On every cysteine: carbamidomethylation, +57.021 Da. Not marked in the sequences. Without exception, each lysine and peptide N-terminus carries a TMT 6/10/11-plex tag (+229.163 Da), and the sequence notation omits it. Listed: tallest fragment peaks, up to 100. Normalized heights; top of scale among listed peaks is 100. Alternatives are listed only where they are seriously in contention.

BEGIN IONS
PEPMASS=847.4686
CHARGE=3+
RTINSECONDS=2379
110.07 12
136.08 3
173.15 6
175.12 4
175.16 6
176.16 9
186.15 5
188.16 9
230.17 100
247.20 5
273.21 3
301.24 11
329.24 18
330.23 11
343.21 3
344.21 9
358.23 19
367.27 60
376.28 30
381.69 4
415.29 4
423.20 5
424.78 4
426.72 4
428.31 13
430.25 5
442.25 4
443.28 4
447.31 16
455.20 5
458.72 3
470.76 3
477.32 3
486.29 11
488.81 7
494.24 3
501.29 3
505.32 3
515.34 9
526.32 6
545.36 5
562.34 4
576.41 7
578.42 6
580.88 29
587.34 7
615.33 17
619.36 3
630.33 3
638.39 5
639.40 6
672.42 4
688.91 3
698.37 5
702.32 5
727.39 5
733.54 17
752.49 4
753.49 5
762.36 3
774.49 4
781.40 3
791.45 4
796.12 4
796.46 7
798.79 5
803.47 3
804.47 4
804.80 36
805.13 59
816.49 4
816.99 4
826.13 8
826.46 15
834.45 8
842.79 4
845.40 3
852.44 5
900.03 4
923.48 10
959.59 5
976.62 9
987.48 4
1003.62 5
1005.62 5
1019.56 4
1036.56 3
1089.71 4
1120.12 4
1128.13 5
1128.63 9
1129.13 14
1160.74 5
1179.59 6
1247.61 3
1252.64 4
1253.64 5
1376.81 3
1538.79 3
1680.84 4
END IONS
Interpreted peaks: y1 +K (376.28); y2 +K (733.54); y2(2+) (367.27); y3(2+) +D (424.78); y4 +Q (976.62); y4(2+) (488.81); y5 +I (1089.71); y5(2+) (545.36); y6 +A (1160.74); y6(2+) (580.88); y7(2+) +D (638.39); y8 +T (1376.81); y8(2+) (688.91); y11(2+) +AAL (816.49); b1 +Q (358.23); b2 +Q (486.29); b3 +E (615.33); b4 +M(ox) (762.36); y4-17 (959.59); b4-64 (698.37); b5-64 (845.40); b7-64 (987.48); b9-18 (1247.61); a1 (330.23); a3 (587.34); p-64(3+) (826.13); tag ion (230.17); y11(2+) isotope (816.99); p-64(3+) isotope (826.46)
Match: QQEM(ox)M(ox)AALTDAIQDKK
P(correct): 0.90
Other possibilities: nothing close
Mods: oxidation on M4 and oxidation on M5
Elemental formula: C99[13C]12H189N24[15N]3O35S2
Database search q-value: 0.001

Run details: The sample originates from Mus musculus. The protease here was trypsin. Tandem mass spectra were obtained on Q Exactive by means of HCD fragmentation.